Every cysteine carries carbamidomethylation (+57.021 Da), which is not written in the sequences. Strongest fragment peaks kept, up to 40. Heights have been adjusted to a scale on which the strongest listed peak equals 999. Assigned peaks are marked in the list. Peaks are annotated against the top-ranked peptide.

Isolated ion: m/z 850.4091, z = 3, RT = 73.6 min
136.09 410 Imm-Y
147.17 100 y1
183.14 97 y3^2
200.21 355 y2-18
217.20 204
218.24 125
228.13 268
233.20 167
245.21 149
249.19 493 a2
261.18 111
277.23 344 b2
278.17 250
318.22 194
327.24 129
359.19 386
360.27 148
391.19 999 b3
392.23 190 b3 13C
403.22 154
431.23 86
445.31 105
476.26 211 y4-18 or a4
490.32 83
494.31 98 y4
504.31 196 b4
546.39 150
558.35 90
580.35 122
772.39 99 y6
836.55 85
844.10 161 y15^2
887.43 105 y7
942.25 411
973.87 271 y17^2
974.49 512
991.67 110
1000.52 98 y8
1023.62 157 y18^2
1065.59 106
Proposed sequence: LYNIVPYGIDESGKIDYDEM[Oxidation]AK
Chance of being right: 0.99
Other possibilities: none found
PTMs: oxidation on M20 | Formula: C114H173N25O39S | Theoretical neutral mass: 2548.2043 Da | Mass error: +0.5 ppm | Share of listed intensity explained: 51% | Backbone bonds with an ion: 11 of 21 | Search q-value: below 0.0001 | Observed mass: 2548.205 Da | Order not fixed by the main ion series: L1-Y2, P6-Y7, G8-K14, Y17-D18, M20-A21

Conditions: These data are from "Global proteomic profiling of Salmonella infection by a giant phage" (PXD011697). Species of origin: Salmonella phage SPN3US. Sample details: material: cells; medium: M9CA medium with glucose. Proteolysis was carried out with trypsin. The spectra were recorded on Orbitrap Fusion Lumos. The fragment scans are low resolution (about ±0.5 m/z).